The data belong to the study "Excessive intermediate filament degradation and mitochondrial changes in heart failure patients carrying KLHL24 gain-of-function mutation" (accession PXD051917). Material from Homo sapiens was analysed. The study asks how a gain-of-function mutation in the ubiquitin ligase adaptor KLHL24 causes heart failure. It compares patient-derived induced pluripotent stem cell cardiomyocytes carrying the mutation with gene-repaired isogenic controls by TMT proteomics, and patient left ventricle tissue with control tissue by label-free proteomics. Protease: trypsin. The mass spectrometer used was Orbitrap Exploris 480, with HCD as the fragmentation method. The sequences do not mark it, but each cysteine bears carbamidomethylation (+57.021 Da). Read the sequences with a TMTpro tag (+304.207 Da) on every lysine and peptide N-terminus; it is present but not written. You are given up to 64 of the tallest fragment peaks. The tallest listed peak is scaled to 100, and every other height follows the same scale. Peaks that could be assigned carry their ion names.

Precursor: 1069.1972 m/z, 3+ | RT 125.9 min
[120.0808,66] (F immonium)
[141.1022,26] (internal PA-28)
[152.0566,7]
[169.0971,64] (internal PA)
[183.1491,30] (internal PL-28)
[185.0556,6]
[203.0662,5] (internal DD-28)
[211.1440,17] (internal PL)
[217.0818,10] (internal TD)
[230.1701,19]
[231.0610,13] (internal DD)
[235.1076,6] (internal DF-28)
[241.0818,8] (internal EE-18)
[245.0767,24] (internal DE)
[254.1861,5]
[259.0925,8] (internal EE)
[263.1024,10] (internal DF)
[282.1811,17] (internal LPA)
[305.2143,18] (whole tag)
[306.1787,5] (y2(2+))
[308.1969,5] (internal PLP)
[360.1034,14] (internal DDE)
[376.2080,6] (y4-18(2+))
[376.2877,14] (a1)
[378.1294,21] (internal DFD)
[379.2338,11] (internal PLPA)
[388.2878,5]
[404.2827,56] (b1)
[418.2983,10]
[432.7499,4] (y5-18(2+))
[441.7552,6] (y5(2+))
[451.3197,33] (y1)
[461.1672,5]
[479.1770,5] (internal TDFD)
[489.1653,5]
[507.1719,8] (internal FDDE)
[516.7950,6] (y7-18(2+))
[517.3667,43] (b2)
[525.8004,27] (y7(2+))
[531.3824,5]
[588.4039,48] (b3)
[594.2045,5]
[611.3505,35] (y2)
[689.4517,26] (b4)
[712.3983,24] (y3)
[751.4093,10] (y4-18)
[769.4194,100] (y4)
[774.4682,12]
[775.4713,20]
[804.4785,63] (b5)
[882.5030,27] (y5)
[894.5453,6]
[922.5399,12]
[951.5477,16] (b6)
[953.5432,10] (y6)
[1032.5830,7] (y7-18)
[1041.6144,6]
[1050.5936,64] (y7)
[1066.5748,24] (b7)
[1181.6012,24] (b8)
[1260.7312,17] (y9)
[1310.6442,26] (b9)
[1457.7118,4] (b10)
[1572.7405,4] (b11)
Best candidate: VLATDFDDEFDDEEPLPAIGTCK, confident, 99%
Modifications: only the fixed ones
Elemental formula: C129[13C]14H219N27[15N]4O49S
Precursor mass error: +0.9 ppm
Share of listed intensity explained: 90%
Source protein: Formin-binding protein 1 (FNBP1, Q96RU3)
Position in protein: 534-556
Taxon: Homo sapiens
Neutral mass: 3204.570 Da